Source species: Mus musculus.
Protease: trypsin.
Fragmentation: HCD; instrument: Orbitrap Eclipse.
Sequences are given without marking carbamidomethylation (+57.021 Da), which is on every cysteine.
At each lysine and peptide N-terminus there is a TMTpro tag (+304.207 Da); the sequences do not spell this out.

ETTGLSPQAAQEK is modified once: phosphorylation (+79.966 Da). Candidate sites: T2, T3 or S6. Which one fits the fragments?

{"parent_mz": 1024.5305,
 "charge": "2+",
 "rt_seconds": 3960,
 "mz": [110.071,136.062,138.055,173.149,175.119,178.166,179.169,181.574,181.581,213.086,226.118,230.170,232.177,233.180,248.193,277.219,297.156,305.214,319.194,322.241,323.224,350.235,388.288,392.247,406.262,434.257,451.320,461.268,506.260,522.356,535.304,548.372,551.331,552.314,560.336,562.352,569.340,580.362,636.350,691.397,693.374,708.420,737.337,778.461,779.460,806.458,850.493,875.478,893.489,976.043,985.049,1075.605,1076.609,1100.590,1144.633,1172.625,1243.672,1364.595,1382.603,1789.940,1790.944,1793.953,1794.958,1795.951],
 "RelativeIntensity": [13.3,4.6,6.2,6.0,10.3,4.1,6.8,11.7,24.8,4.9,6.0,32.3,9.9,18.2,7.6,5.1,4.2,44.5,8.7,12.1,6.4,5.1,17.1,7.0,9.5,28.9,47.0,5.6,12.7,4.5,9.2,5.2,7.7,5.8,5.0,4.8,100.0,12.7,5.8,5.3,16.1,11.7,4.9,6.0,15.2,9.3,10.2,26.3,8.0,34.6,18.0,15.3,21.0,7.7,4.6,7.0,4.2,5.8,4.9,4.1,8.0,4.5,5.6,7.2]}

A fit to b3 at 636.350, b4 at 693.374 and b5 at 806.458 is obtained with S6 and not with T3. For b2 at 535.304, b4 at 693.374 and b5 at 806.458, S6 gives a match and placement on T2 gives none. The site of modification is S6; the peptide is ETTGLS(ph)PQAAQEK.

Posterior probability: 99%
Annotation:
  451.320 y1
  580.362 y2
  708.420 y3
  779.460 y4
  850.493 y5
  1075.605 y7
  434.257 b1
  535.304 b2
  636.350 b3
  693.374 b4
  806.458 b5
  562.352 y2-H2O
  691.397 y3-NH3
  1144.633 y8-H3PO4
  875.478 b6-H3PO4
  1100.590 b8-H3PO4
  406.262 a1
  778.461 a5
  297.156 PQA internal
  305.214 intact tag